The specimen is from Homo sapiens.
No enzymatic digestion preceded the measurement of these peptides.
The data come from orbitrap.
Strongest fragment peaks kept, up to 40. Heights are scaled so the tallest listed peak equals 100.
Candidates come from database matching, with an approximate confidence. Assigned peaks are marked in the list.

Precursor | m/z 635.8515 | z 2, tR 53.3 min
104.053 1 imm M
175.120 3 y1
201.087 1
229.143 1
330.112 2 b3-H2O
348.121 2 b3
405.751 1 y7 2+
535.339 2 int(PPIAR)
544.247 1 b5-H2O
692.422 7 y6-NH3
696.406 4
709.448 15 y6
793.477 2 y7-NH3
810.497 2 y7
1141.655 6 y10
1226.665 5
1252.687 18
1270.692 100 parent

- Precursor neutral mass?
  1269.688 Da [(m/z − 1.00728) × 2].

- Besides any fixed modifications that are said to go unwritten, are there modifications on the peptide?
  None.

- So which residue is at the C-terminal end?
  R = arginine.

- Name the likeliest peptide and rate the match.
  ESMLTPPIARR, 99%